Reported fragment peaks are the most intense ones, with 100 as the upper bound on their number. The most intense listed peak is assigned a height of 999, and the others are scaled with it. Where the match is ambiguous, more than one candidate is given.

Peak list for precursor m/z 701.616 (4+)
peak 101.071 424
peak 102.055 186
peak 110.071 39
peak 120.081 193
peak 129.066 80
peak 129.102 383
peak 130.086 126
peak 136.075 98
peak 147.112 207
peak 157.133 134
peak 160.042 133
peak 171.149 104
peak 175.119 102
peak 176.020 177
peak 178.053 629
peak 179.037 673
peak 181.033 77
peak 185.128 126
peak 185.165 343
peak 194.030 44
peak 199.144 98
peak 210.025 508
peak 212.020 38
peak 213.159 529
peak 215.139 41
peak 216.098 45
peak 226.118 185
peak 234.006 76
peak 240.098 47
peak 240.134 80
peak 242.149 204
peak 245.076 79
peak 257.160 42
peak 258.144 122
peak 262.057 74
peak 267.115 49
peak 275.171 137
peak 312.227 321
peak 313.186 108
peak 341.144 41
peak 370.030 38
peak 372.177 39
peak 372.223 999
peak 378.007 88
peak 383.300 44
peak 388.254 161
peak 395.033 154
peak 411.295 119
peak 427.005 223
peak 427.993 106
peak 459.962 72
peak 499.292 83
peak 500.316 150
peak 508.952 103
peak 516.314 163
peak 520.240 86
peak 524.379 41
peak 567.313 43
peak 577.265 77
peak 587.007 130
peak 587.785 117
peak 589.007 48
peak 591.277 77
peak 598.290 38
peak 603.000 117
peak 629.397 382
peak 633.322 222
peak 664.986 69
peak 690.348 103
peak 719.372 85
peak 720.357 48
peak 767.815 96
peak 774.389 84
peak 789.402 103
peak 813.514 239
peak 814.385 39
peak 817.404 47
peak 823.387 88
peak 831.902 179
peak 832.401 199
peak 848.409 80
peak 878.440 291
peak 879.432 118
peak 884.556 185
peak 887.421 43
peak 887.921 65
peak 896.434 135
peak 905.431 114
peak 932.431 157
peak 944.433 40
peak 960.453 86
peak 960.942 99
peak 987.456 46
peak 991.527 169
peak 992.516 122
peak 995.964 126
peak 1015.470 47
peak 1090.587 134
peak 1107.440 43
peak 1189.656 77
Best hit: KEFDISQQNSKIEDEQALALQLQK
Estimated probability: 99%
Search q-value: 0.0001
Organism: Mus musculus
Measured neutral mass: 2802.435 Da
Stretches of unproven order: K1-E2, F3-D4, Q8-E13, E15-Q16, L18-A19
Ions assigned: y1 at 147.11; y2 at 275.17; y3 at 388.25; y4 at 516.31; y5 at 629.40; y7 at 813.51; y8 at 884.56; b2 at 258.14; b4 at 520.24; b5 at 633.32; b6 at 720.36; b7 at 848.41; b13++ at 774.39; b14++ at 831.90; b16++ at 960.45; b17++ at 995.96; y1-H2O at 129.10; y1-NH3 at 130.09; y2-H2O at 257.16; y4-NH3 at 499.29; b2-H2O at 240.13; b14-NH3++ at 823.39; b15-H2O++ at 887.42; b17-NH3++ at 987.46; int. QAL at 313.19; Q immonium at 101.07; E immonium at 102.06; F immonium at 120.08; b14++ isotope at 832.40; b15-H2O++ isotope at 887.92

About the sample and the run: Species in the dataset: Homo sapiens and Mus musculus. Conditions of this sample: material: heart; time: neonatal (postnatal day 1); extract: mitochondria-enriched protein extract. Digestion of the proteins employed trypsin. Instrument for these spectra: Q Exactive.